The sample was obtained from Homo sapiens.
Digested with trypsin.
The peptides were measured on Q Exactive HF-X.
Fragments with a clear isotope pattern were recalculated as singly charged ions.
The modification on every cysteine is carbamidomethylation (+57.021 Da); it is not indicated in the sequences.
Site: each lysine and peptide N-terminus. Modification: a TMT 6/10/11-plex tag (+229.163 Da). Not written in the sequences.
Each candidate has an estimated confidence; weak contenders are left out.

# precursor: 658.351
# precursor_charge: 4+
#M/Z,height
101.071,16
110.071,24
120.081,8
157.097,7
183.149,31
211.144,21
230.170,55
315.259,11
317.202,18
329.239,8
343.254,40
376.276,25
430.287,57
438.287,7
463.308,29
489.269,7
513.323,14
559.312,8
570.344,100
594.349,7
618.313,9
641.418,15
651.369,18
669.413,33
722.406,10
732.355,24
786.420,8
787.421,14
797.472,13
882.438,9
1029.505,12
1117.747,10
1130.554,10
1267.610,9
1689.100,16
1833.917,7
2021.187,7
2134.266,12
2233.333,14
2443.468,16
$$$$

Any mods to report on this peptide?
Nope.

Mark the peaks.
376.276 [y1 +K], 463.308 [y2 +S], 594.349 [y3 +M], 651.369 [y4 +G], 722.406 [y5 +A], 882.438 [y6 +C], 1029.505 [y7 +F], 1130.554 [y8 +T], 1267.610 [y9 +H], 1833.917 [y14], 317.202 [b1 +S], 513.323 [b3 +PV], 570.344 [b4 +G], 669.413 [b5 +V], 797.472 [b6 +Q], 641.418 [a5], 157.097 [internal-VG], 183.149 [internal-PI-CO], 211.144 [internal-PI], 101.071 [immonium Q], 110.071 [immonium H], 120.081 [immonium F], 230.170 [whole tag]

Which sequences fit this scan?
SPVGVQPILNEHTFCAGMSK, 0.99

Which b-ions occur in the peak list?
b1, b3, b4, b5 and b6.

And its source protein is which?
Haptoglobin (HP, P00738), residues 326 to 345.

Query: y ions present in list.
y1, y2, y3, y4, y5, y6, y7, y8, y9 and y14.

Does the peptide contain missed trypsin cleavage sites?
None.